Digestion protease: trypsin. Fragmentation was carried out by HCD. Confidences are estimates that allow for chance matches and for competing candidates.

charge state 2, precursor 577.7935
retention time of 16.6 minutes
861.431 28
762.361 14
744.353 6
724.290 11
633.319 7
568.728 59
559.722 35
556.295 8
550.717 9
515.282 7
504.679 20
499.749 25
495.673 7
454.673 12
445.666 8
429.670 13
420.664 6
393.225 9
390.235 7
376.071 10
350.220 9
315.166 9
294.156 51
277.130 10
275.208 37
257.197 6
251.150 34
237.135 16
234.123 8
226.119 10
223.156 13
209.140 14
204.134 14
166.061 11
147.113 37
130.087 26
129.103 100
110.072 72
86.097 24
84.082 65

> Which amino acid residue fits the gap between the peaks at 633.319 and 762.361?
The spacing of 129.042 matches glutamate (E), whose residue mass is 129.043.

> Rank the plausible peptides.
(+43.01)-LHVENEDKK
ID confidence: 99%
Competing matches: none found

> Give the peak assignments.
imm. K-NH3 = 84.082 | imm. L/I = 86.097 | imm. H = 110.072 | a(1) = 129.103 | y(1)-NH3 = 130.087 | y(1) = 147.113 | int(HV-CO) = 209.140 | int(HV) = 237.135 | y(2)-H2O = 257.197 | y(2) = 275.208 | b(2) = 294.156 | y(3) = 390.235 | b(3) = 393.225 | y(8)++ = 499.749 | y(5) = 633.319 | y(6)-H2O = 744.353 | y(6) = 762.361 | y(7) = 861.431

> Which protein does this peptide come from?
Coatomer subunit delta (ARCN1, P48444), residues 315 to 323.

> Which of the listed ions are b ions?
b2 and b3.

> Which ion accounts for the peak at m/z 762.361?
The peak at m/z 762.361 is assigned to y(6), which represents the last 6 residues (ENEDKK), charge 1+.